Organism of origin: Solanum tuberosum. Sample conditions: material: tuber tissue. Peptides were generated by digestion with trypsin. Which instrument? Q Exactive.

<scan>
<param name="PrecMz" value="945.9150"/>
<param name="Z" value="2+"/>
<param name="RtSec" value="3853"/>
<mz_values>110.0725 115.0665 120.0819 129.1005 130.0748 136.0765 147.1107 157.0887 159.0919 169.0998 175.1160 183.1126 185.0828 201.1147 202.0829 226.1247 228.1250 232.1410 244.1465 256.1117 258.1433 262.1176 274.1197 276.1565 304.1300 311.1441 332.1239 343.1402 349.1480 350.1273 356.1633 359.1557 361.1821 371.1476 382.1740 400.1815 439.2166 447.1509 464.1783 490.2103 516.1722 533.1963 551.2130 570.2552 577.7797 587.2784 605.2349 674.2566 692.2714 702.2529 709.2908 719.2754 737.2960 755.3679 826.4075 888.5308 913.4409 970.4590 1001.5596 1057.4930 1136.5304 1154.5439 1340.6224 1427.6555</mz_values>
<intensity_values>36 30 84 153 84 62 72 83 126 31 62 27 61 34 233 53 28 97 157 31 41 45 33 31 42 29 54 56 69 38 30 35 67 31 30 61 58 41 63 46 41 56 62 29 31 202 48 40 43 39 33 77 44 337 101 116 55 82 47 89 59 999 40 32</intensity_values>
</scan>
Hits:
* SNFDSWPSGSAPAPEEGR, probability 99%
Calculated mass: 1889.8180 Da | Protein's organism: Solanum tuberosum | Neutral mass: 1889.815 Da | Order not fixed by the main ion series: S1-N2, P12-A13, P14-E15
Matched peaks:
120.0819: imm F
159.0919: imm W
175.1160: y1
202.0829: b2
232.1410: y2
262.1176: internal NF
274.1197: internal SW
332.1239: b3-NH3
349.1480: b3
361.1821: y3
400.1815: internal PSGSA
447.1509: b4-NH3
464.1783: b4
533.1963: b5-H2O
551.2130: b5
570.2552: y5-NH3
577.7797: y12++
587.2784: y5
709.2908: a6
719.2754: b6-H2O
737.2960: b6
755.3679: y7
826.4075: y8
913.4409: y9
970.4590: y10
1057.4930: y11
1136.5304: y12-H2O
1154.5439: y12
1340.6224: y13
1427.6555: y14